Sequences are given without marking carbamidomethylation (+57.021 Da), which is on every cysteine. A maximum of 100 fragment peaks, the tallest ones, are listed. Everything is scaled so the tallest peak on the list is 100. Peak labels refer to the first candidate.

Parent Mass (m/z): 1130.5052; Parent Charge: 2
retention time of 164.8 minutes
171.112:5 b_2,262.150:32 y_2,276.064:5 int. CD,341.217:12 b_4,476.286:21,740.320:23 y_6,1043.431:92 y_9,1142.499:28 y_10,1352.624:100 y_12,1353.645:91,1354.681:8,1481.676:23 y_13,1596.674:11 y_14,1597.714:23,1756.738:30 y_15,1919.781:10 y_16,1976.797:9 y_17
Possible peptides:
1. GILGYCDEPLVSTDFESDSR, 99%
Mods: only the fixed ones | Formula: C96H146N24O37S | Explained intensity: 73% | Backbone bonds with an ion: 11 of 19 | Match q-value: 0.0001 | Source protein: Glyceraldehyde-3-phosphate dehydrogenase (GAPD1, B8BQU2) | Residues: 307-326 | Neutral mass: 2258.996 Da | Order taken from the database: G1-I2, P9-L10, S12-D14, F15-D18, S19-R20

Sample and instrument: Sample details: organism: Thalassiosira pseudonana; strain: CCMP1335; material: whole cells; treatment: zinc added (no cobalt); time: log phase; medium: EDTA-buffered trace metal seawater medium. Protein cleavage by trypsin. For these measurements the instrument was Q Exactive.